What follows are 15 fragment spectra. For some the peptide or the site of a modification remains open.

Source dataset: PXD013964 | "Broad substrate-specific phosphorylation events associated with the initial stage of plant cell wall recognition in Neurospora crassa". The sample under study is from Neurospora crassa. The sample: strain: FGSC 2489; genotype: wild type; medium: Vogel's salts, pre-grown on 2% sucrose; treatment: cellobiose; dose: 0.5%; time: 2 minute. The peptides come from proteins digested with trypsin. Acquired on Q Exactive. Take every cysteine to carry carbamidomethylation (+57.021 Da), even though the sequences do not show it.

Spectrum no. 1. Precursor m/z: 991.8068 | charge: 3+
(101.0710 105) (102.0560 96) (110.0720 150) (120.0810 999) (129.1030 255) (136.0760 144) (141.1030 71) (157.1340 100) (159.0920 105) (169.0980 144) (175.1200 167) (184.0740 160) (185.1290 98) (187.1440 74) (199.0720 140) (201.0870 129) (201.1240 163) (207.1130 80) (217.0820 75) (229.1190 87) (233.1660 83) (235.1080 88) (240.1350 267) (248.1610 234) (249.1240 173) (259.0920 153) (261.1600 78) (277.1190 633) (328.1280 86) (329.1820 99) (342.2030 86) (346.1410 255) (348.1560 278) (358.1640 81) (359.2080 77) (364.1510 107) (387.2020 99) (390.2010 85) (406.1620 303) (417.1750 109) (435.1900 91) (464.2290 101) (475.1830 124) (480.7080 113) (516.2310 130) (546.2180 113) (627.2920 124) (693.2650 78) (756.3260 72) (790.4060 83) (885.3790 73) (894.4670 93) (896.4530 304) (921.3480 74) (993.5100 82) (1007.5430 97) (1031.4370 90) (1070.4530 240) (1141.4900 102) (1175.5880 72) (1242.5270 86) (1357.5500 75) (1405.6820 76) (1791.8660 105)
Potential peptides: {"QCTIDNEVALLDILDTAGQEEYSAM(ox)R via the M+2 peak": 0.45, "ESSPTRGGQQPNSGSLAVAGADSASGSGRQR via the M+1 peak": 0.15}
More than one sequence is compatible with the scan.
Precursor neutral mass: 2972.399 Da (M+2 peak)
Assignments, assuming the first: a1 101.07 | Imm-E 102.06 | Imm-Y 136.08 | y1 175.12 | b9 1031.44

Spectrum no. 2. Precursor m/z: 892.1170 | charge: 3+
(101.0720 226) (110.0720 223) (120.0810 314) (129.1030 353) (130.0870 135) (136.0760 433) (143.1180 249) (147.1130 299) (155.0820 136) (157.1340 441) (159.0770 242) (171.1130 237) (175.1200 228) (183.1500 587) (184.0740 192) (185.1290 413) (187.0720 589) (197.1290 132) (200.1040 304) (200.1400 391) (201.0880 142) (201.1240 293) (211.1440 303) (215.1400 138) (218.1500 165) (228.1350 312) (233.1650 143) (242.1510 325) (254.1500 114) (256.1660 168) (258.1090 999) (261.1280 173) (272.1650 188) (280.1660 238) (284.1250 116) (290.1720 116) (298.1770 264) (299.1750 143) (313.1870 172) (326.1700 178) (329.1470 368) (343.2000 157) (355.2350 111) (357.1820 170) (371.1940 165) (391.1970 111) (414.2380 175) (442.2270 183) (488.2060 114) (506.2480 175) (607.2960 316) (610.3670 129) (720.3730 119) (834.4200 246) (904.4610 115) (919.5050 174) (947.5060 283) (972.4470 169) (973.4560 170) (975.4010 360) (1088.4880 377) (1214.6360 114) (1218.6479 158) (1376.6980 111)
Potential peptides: {"TGNTKNDEDIPISAGTILNITTDE(me)K": 0.40}
Precursor neutral mass: 2673.329 Da
Assignments: y1-H2O 129.10 | y1-NH3 130.09 | y1 147.11 | b2 159.08 | y2-H2O 272.17 | internal PIS-H2O 280.17 | y2 290.17 | internal PIS 298.18 | internal DIP 326.17 | internal AGTI 343.20 | b9++ 488.21 | y4 506.25 | y5 607.30 | y6 720.37 | y7 834.42 | y8 947.51 | b9 975.40 | b10 1088.49 | y11 1218.65

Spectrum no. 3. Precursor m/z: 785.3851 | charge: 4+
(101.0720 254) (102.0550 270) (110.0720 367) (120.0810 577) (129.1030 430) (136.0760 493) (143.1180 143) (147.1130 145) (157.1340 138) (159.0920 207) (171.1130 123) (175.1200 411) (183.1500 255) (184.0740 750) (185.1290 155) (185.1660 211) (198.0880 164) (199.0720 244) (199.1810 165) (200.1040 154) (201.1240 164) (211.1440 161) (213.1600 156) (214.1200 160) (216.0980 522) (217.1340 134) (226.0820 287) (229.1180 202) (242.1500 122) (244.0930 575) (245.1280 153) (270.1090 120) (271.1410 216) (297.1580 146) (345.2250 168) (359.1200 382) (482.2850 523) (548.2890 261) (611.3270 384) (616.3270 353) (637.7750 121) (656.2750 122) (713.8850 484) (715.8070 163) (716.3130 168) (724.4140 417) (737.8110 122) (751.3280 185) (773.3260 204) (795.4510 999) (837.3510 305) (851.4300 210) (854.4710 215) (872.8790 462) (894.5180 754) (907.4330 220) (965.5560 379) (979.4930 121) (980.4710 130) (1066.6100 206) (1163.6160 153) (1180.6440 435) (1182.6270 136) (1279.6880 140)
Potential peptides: {"NEDLAMHFHDTYAQALVNTAVALEHGIR via the M+2 peak": 0.98}
Monoisotopic mass: 3135.5196 Da | Precursor neutral mass: 3137.511 Da (M+2 peak)
Assignments: Imm-Q 101.07 | Imm-E 102.06 | Imm-H 110.07 | Imm-F 120.08 | Imm-Y 136.08 | internal AV-CO 143.12 | internal LA-CO 157.13 | internal AV 171.11 | y1 175.12 | internal LA 185.13 | internal LV-CO 185.17 | internal AQ 200.10 | internal DL-CO 201.12 | internal LV 213.16 | internal VN 214.12 | a2 216.10 | b2-H2O 226.08 | internal DL 229.12 | internal AVA 242.15 | b2 244.09 | internal AQA 271.14 | y5-H2O++ 297.16 | y3 345.23 | b3 359.12 | y4 482.29 | y5 611.33 | b11++ 656.28 | y6 724.41 | b12++ 737.81 | b13++ 773.33 | y7 795.45 | b14++ 837.35 | b15++ 872.88 | y8 894.52 | y9 965.56 | y10 1066.61 | y21++ 1163.62 | y11 1180.64

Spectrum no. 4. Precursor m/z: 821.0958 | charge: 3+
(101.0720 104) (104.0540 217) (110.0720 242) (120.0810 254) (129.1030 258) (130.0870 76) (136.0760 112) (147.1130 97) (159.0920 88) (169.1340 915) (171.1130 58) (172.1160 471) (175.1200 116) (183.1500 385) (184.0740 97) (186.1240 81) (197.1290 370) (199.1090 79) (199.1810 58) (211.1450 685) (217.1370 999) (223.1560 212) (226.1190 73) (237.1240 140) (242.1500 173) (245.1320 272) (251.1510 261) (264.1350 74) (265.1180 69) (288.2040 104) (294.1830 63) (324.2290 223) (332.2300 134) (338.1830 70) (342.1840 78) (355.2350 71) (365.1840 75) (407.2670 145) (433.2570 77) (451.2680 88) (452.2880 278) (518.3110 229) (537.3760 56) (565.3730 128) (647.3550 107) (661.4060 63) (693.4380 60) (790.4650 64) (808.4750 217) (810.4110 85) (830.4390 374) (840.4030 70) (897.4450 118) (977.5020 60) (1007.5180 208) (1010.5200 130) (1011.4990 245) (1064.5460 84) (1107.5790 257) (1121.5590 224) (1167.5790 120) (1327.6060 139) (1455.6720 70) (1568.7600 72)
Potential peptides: {"MLPVPLIQLQCGVNSYEWGKK via the M+1 peak": 0.99}
Monoisotopic mass: 2459.2705 Da | Precursor neutral mass: 2460.266 Da (M+1 peak)
Assignments: Imm-Q 101.07 | Imm-M 104.05 | y1-H2O 129.10 | y1-NH3 130.09 | Imm-Y 136.08 | y1 147.11 | Imm-W 159.09 | a2 217.14 | b2 245.13 | internal PVP 294.18 | internal PLI 324.23 | y3 332.23 | b3 342.18 | internal LIQ 355.24 | internal LPVP 407.27 | internal PLIQ 452.29 | y4 518.31 | internal PLIQL 565.37 | y5 647.36 | y6 810.41 | y14-NH3++ 840.40 | y7 897.45 | y17++ 1010.52 | y8 1011.50 | y10 1167.58 | y11 1327.61 | y12 1455.67 | y13 1568.76

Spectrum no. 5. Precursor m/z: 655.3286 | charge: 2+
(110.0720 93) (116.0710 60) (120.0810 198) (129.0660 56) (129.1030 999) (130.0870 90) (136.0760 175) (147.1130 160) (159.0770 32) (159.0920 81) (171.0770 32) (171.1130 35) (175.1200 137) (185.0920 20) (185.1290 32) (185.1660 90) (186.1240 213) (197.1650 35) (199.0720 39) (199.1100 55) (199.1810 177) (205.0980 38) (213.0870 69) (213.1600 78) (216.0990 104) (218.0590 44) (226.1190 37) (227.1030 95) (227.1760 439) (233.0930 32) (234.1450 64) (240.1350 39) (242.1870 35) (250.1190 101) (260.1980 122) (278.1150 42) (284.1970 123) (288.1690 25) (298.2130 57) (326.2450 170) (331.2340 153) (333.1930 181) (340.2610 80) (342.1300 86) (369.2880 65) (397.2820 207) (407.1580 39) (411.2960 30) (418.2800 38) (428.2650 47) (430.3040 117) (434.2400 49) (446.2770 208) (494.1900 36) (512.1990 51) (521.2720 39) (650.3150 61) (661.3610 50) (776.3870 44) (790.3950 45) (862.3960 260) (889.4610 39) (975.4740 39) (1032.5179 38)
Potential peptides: unassigned
Precursor neutral mass: 1308.643 Da

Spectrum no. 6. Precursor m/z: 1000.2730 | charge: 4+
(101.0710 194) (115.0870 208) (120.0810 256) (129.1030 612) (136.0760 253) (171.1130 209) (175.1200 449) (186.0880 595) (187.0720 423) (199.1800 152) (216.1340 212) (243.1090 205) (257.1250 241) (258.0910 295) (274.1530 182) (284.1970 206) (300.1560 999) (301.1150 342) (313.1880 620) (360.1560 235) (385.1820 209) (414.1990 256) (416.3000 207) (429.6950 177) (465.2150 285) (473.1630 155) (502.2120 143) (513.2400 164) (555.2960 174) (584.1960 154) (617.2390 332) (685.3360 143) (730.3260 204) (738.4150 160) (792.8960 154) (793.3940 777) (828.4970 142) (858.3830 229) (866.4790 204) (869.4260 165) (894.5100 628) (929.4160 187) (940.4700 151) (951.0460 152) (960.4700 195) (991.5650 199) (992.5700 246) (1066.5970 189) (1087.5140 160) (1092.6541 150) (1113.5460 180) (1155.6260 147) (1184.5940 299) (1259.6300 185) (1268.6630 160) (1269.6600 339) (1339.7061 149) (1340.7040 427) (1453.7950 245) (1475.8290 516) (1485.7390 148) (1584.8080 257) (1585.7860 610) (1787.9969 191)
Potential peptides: {"PCPFDLQAAIQGADN(deam)DVAVIIPSKPQALTVTYADLKR via the M+1 peak": 0.60, "PCPFDLQAAIQGADNDVAVIIPSKPQALTVTYADLKR via the M+2 peak": 0.25}
Deamidation and a 13C precursor both add about 1 Da.
Precursor neutral mass: 3997.063 Da (M+1 peak)
Assignments, assuming the first: Imm-Q 101.07 | Imm-F 120.08 | Imm-Y 136.08 | y1 175.12 | internal QGA 257.13 | b2 258.09 | internal AVI 284.20 | internal ADL 300.16 | internal LQA 313.19 | internal PFD 360.16 | y3 416.30 | b4 502.21 | b5 617.24 | b6 730.33 | y13++ 738.42 | b7 858.38 | y7 866.48 | y16++ 894.51 | b8 929.42 | y17++ 951.05 | y9 1066.60 | y20++ 1092.65 | b10 1113.55 | y13 1475.83 | y16 1788.00

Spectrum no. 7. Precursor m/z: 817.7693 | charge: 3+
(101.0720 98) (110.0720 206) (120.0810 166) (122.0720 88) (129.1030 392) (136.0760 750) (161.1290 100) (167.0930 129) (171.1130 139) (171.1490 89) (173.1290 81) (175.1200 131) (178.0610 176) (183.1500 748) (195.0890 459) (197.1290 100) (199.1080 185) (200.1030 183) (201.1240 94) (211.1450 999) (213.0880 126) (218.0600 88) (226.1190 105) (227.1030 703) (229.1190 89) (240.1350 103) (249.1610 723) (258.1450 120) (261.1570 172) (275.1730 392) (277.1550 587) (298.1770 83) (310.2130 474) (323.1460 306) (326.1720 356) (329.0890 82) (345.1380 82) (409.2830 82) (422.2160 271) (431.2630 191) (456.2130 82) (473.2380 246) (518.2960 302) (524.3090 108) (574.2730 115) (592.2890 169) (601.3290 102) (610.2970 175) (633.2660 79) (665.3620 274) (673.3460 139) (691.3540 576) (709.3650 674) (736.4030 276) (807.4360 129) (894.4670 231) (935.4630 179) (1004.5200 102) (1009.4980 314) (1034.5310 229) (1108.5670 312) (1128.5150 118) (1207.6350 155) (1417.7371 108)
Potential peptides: not identified
Precursor neutral mass: 2450.286 Da

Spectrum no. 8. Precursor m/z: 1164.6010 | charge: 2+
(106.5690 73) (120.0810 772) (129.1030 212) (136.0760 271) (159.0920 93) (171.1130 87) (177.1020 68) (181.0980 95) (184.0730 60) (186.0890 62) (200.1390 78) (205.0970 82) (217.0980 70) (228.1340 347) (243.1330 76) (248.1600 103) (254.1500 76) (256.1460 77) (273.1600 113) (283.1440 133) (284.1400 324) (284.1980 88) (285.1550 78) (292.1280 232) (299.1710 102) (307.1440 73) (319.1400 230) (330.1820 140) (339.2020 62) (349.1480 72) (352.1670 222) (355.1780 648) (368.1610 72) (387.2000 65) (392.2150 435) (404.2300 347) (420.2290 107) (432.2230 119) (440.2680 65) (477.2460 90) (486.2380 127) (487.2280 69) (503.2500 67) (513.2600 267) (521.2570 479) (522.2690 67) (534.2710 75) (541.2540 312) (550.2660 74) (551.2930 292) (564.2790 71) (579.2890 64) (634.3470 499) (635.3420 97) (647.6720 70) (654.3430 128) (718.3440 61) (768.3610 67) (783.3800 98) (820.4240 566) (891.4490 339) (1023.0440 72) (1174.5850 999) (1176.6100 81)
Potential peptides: {"GGIFGFYQGLIPWAWIEGSTK via the M+1 peak": 0.98}
Monoisotopic mass: 2326.1786 Da | Precursor neutral mass: 2327.187 Da (M+1 peak)
Assignments: Imm-F 120.08 | y1-H2O 129.10 | Imm-Y 136.08 | Imm-W 159.09 | internal GI 171.11 | internal FG-CO 177.10 | internal QG 186.09 | a3 200.14 | internal FG 205.10 | b3 228.13 | internal IE 243.13 | y2 248.16 | internal PW-CO 256.15 | internal PW 284.14 | internal GLI 284.20 | internal YQ 292.13 | internal QGL 299.17 | internal YQG 349.15 | internal FGF 352.17 | internal PWA 355.18 | internal GFY 368.16 | y4 392.22 | a5 404.23 | b5 432.22 | y5-H2O 503.25 | y5 521.26 | internal PWAW 541.25 | a6 551.29 | b6 579.29 | y6 634.35 | y11-H2O++ 635.34 | internal PWAWI 654.34 | internal PWAWIE 783.38 | y7 820.42 | y8 891.45 | y10 1174.59

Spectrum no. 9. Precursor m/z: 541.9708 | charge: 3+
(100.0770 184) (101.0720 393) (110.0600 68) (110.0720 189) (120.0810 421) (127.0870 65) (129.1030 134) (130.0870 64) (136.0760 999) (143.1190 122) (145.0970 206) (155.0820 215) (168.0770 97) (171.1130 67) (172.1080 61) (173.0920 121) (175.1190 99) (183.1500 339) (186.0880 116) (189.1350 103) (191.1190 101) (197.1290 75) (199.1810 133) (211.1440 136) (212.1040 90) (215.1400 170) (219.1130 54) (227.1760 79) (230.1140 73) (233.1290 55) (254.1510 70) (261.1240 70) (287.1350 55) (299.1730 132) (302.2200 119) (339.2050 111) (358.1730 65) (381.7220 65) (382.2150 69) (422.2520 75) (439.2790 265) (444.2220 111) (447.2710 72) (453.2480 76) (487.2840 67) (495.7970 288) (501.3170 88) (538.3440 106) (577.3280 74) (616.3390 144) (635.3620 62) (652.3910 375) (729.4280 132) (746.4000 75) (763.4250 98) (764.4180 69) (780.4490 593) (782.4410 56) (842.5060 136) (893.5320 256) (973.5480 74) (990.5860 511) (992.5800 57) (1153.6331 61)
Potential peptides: {"ATQGIYPLQNVHIR(me)": 0.90}
Monoisotopic mass: 1622.8893 Da | Precursor neutral mass: 1622.891 Da
Assignments: Imm-Q 101.07 | Imm-H 110.07 | Imm-Y 136.08 | internal GI-CO 143.12 | a2 145.10 | b2-H2O 155.08 | internal GI 171.11 | y1-NH3 172.11 | b2 173.09 | internal PL-CO 183.15 | internal QG 186.09 | y1 189.14 | internal PL 211.14 | internal TQ-H2O 212.10 | internal TQ 230.11 | internal YP-CO 233.13 | internal YP 261.12 | internal TQG 287.14 | internal QGI 299.17 | y2 302.22 | internal PLQ 339.21 | b4 358.17 | y6-NH3++ 382.22 | y3-NH3 422.25 | y3 439.28 | y7++ 447.27 | b5-H2O 453.25 | y8-NH3++ 487.28 | y8++ 495.80 | y4 538.34 | y9++ 577.33 | y5-NH3 635.36 | y5 652.39 | y6-NH3 763.43 | y6 780.45 | y7 893.53 | y8 990.59

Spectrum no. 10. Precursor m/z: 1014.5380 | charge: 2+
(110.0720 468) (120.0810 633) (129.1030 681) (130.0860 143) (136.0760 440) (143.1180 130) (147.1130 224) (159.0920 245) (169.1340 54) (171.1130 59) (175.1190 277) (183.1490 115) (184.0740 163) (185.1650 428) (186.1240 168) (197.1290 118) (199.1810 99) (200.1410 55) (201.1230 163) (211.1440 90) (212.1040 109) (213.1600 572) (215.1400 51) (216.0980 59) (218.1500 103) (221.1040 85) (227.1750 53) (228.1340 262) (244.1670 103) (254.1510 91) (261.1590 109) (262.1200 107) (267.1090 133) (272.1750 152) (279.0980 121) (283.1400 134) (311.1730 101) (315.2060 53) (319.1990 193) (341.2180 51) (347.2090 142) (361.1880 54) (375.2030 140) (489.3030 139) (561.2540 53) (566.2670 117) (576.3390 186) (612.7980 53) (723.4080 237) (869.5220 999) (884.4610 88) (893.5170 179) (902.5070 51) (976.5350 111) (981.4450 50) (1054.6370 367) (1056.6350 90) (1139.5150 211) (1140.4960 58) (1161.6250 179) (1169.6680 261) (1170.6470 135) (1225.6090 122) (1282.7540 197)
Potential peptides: {"IVIGGFSQGGAM(ox)GLFSGLTAK via the M+1 peak": 0.90}
Monoisotopic mass: 2026.0557 Da | Precursor neutral mass: 2027.061 Da (M+1 peak)
Assignments: Imm-F 120.08 | y1-H2O 129.10 | y1-NH3 130.09 | y1 147.11 | a2 185.17 | y2-H2O 200.14 | y2-NH3 201.12 | b2 213.16 | y2 218.15 | internal IGG 228.13 | internal GGF 262.12 | y3 319.20 | internal IGGF 375.20 | y5 489.30 | y6 576.34 | y7 723.41 | y9 893.52 | y13-CH4SO 1161.63 | y13 1225.61

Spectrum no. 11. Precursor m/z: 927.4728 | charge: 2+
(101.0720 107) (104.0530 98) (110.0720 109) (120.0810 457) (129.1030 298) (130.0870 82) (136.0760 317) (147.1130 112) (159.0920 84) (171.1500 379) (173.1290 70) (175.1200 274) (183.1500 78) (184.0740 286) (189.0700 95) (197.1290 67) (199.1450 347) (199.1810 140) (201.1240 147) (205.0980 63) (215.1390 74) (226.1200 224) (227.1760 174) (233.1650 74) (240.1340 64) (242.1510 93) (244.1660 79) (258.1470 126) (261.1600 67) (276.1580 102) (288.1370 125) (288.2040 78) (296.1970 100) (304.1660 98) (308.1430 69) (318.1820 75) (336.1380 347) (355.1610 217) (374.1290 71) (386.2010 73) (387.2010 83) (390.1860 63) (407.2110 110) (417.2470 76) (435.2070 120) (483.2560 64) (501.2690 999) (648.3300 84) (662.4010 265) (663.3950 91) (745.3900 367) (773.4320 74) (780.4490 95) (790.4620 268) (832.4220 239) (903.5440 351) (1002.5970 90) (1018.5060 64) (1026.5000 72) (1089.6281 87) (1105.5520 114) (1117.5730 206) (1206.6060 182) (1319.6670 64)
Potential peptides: {"VVMGFLTSSVSPFPQEK via the M+1 peak": 0.99}
Monoisotopic mass: 1851.9441 Da | Precursor neutral mass: 1852.931 Da (M+1 peak)
Assignments: Imm-Q 101.07 | Imm-M 104.05 | Imm-F 120.08 | y1-H2O 129.10 | y1-NH3 130.09 | y1 147.11 | a2 171.15 | b2 199.15 | y2-H2O 258.15 | y2 276.16 | internal VMG 288.14 | internal GFL 318.18 | internal MGF 336.14 | internal PQE 355.16 | y3-H2O 386.20 | b4 387.20 | internal VMGF 435.21 | y4-H2O 483.26 | y4 501.27 | y5 648.33 | y6 745.39 | y7 832.42 | y9 1018.51 | y10 1105.55 | y11 1206.61 | y12 1319.67

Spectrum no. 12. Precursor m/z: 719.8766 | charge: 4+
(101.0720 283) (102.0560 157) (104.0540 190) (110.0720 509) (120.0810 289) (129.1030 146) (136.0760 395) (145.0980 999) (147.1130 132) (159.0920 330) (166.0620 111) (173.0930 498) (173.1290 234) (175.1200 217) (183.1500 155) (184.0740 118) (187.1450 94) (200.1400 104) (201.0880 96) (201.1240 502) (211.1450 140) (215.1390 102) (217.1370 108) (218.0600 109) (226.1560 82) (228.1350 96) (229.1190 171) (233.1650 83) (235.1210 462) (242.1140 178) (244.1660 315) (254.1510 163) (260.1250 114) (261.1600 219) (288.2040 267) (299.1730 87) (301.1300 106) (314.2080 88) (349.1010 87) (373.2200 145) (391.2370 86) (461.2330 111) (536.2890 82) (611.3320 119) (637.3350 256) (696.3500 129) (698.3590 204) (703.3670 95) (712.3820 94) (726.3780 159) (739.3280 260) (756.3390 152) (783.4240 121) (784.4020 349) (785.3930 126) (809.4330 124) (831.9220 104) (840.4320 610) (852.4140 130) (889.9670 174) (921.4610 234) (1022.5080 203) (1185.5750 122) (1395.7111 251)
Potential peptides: {"TASLLWPHYALNLPLYTHFTYPTR via the M+1 peak": 0.60, "TASLLWPHYALN(deam)LPLYTHFTYPTR": 0.25}
Deamidation and a 13C precursor both add about 1 Da.
Precursor neutral mass: 2875.477 Da (M+1 peak)
Assignments, assuming the first: Imm-H 110.07 | Imm-F 120.08 | Imm-Y 136.08 | a2 145.10 | Imm-W 159.09 | b2 173.09 | internal SL-CO 173.13 | y1 175.12 | internal LP-CO 183.15 | internal LN-CO 200.14 | internal SL 201.12 | internal LP 211.15 | internal LN 228.14 | internal PH 235.12 | b3-H2O 242.11 | b3 260.13 | internal ALN 299.17 | internal HY 301.13 | internal SLL 314.21 | y3 373.22 | y7++ 461.23 | y4 536.29 | y5 637.34 | internal PHYALN 696.35 | y11++ 698.36 | y6 784.40 | y7 921.46 | y8 1022.51 | y9 1185.58 | y11 1395.71

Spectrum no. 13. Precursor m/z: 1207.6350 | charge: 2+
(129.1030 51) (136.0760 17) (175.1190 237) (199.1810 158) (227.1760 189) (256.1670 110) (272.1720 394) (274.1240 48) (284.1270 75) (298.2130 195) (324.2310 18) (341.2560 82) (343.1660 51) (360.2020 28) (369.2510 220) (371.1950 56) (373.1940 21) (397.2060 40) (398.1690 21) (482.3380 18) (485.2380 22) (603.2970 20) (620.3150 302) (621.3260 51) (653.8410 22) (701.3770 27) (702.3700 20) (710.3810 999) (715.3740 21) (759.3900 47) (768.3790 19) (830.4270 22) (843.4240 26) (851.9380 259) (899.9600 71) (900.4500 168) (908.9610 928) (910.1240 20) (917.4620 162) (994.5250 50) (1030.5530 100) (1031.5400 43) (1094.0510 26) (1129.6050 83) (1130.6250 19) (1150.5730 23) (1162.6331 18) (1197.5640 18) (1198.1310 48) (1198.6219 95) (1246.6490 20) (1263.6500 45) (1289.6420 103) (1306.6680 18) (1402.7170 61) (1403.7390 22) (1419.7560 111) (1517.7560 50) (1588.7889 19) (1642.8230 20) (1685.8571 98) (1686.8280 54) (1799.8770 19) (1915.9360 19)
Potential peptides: {"IIAAIDNPADICVISARPYGQR via the M+1 peak": 0.99}
Monoisotopic mass: 2412.2584 Da | Precursor neutral mass: 2413.255 Da (M+1 peak)
Assignments: Imm-Y 136.08 | y1 175.12 | a2 199.18 | b2 227.18 | internal IAA 256.17 | internal IC 274.12 | internal PAD 284.13 | b3 298.21 | a4 341.26 | y3 360.20 | b4 369.25 | internal AAID 371.20 | internal ICV 373.19 | internal PADI 397.21 | internal DNPA 398.17 | b5 482.34 | y5-NH3 603.30 | y5 620.32 | y11++ 653.84 | y12-H2O++ 701.38 | y12++ 710.38 | y6-NH3 759.39 | y7-NH3 830.43 | y15-NH3++ 843.42 | y15++ 851.94 | y16-H2O++ 899.96 | y16-NH3++ 900.45 | y16++ 908.96 | y8-NH3 917.46 | b10 994.53 | y9-NH3 1030.55 | y20++ 1094.05 | y10-NH3 1129.61 | precursor-H2O++ 1198.13 | precursor-NH3++ 1198.62 | y11-NH3 1289.64 | y11 1306.67 | y12-NH3 1402.72 | y12 1419.76 | y13-NH3 1517.76 | y14-NH3 1588.79 | y15-NH3 1685.86 | y16-NH3 1799.88

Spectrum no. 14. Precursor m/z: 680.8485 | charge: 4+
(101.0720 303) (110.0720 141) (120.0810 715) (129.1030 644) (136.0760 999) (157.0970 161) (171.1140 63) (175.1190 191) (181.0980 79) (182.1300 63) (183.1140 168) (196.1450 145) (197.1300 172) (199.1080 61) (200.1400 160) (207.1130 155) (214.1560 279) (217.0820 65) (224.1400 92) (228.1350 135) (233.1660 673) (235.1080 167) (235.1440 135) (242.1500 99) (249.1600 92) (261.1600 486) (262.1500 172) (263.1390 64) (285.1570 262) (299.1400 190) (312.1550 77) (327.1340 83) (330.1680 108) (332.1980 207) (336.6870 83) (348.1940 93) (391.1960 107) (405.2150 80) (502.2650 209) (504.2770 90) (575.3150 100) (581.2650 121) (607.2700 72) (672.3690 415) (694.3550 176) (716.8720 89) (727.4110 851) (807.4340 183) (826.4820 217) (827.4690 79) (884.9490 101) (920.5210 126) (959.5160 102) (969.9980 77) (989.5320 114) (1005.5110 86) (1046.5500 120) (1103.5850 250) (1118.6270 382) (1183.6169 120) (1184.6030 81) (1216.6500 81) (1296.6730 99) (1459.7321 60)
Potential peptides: {"GVQVYYAGIATHYLHSSSLPALESR via the M+1 peak": 0.98}
Monoisotopic mass: 2718.3766 Da | Precursor neutral mass: 2719.365 Da (M+1 peak)
Assignments: Imm-Q 101.07 | Imm-H 110.07 | a2 129.10 | Imm-Y 136.08 | b2 157.10 | y1 175.12 | internal AGI 242.15 | y2 262.15 | b3 285.16 | internal LES-H2O 312.16 | internal LES 330.17 | y6++ 336.69 | y3 391.20 | internal YAGI 405.22 | y4 504.28 | y5 575.32 | y6 672.37 | y16++ 884.95 | y9 959.52 | y18++ 970.00 | y19++ 1005.51 | y10 1046.55 | y11 1183.62 | y12 1296.67 | y13 1459.73

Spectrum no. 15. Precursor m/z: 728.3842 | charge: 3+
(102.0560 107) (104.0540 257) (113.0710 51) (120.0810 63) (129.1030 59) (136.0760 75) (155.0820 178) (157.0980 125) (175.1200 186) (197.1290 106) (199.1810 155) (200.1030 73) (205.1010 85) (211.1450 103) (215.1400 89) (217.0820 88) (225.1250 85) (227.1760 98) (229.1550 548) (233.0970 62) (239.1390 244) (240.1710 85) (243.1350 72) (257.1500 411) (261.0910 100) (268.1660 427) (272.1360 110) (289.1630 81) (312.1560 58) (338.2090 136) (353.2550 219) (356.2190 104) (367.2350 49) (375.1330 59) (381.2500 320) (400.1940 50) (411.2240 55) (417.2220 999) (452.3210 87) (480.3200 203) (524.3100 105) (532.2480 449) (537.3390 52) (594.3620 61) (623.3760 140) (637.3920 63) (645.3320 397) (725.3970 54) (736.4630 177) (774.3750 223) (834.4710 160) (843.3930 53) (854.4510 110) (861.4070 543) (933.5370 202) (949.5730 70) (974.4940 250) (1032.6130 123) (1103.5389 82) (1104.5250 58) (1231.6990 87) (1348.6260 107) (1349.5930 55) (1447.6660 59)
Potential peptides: {"E(me)IVPGLIVGGMELSEIDGANR": 0.85}
Monoisotopic mass: 2182.1304 Da | Precursor neutral mass: 2182.131 Da
Assignments: Imm-E 102.06 | Imm-M 104.05 | internal VG-CO 129.10 | internal PG 155.08 | internal VG 157.10 | y1 175.12 | internal VP 197.13 | internal LI-CO 199.18 | internal EL-CO 215.14 | internal SE 217.08 | internal EL-H2O 225.13 | internal LI 227.18 | a2 229.16 | internal ME-CO 233.10 | b2-H2O 239.14 | internal EL 243.14 | b2 257.15 | internal ME 261.09 | internal PGL 268.17 | y2-NH3 272.14 | y2 289.16 | b3-H2O 338.21 | b3 356.22 | internal IVPG 367.24 | internal GGME 375.13 | internal PGLI 381.25 | y4-NH3 400.19 | y4 417.22 | internal PGLIV 480.32 | y5 532.25 | internal PGLIVG 537.34 | b6 623.38 | y6 645.33 | b7 736.46 | y7 774.38 | y8-H2O 843.39 | y8 861.41 | b10 949.57 | y9 974.49 | y10 1103.54 | y13 1348.63